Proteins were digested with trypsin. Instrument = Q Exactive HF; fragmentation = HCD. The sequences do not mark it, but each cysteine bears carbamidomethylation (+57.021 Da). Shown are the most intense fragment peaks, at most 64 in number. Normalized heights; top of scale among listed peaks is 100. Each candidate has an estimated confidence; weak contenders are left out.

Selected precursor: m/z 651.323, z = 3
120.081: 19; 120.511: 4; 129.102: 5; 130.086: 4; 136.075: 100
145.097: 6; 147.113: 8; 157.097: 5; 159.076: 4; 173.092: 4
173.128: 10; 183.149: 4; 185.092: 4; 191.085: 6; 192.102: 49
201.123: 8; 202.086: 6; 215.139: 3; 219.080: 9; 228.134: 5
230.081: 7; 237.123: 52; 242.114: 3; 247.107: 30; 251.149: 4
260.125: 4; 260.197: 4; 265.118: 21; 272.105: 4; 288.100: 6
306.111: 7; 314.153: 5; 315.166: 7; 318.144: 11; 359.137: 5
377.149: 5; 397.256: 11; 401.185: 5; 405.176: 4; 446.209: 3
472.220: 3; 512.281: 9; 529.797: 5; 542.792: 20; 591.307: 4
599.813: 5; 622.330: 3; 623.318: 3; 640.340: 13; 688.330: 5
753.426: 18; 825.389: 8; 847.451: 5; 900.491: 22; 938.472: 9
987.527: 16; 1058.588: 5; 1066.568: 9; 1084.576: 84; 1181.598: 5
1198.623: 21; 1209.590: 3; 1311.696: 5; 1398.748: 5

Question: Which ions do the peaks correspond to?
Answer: 147.11 -> y1 +K | 260.20 -> y2 +L | 397.26 -> y3 +H | 512.28 -> y4 +D | 640.34 -> y5 +Q | 753.43 -> y6 +L | 900.49 -> y7 +F | 987.53 -> y8 +S | 1084.58 -> y9 +P | 542.79 -> y9^2 | 1198.62 -> y10 +N | 599.81 -> y10^2 | 1311.70 -> y11 +L | 1398.75 -> y12 +S | 265.12 -> b2 +YT | 129.10 -> y1-18 | 130.09 -> y1-17 | 622.33 -> y5-18 | 623.32 -> y5-17 | 1066.57 -> y9-18 | 1181.60 -> y10-17 | 591.31 -> y10-17^2 | 247.11 -> b2-18 | 318.14 -> b3-18 | 405.18 -> b4-18 | 237.12 -> a2 | 145.10 -> int. TA-28 | 157.10 -> int. PS-28 | 159.08 -> int. AS | 173.09 -> int. TA | 173.13 -> int. SL-28 | 185.09 -> int. PS | 191.09 -> int. SM-28 | 201.12 -> int. SL | 219.08 -> int. SM | 228.13 -> int. LN | 242.11 -> int. TAS-18 | 251.15 -> int. HL | 260.13 -> int. TAS | 288.10 -> int. SMS-18 | 306.11 -> int. SMS | 315.17 -> int. SLN | 377.15 -> int. ASMS | 446.21 -> int. MSLN | 688.33 -> int. PSFLQD | 120.08 -> imm. F | 136.08 -> imm. Y

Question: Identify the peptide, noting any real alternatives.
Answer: YTASMSLNPSFLQDHLK
Reliability: high, 99%
Also possible: none

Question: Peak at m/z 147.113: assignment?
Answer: The peak at m/z 147.113 comes from y1, that is, the last residue (K), charge 1+.

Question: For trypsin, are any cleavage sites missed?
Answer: No, none.